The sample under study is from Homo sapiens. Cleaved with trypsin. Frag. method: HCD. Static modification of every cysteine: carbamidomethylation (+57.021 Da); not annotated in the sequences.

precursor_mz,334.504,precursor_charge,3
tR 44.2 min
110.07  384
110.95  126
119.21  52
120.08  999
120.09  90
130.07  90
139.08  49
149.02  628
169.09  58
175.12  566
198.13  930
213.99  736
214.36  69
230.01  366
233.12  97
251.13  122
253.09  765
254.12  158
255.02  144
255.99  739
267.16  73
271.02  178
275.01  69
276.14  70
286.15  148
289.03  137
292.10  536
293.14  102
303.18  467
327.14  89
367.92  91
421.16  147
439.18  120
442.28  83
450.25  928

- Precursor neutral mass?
  1000.490 Da, calculated as (m/z − 1.00728) × 3.

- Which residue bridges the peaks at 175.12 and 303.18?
  The gap amounts to 128.06; the matching residue is glutamine (Q) at residue mass 128.06.

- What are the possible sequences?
  HDWLFQR, almost certain

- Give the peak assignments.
  110.07 imm(H); 120.08 imm(F); 175.12 y1+; 253.09 b2+; 276.14 internal FQ; 286.15 y2-NH3+; 303.18 y2+; 421.16 b3-H2O+; 439.18 b3+; 450.25 y3+

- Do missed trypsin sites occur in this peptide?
  No site was missed.

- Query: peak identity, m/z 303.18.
  The peak at m/z 303.18 is y2+: the last 2 residues (QR), charge 1+.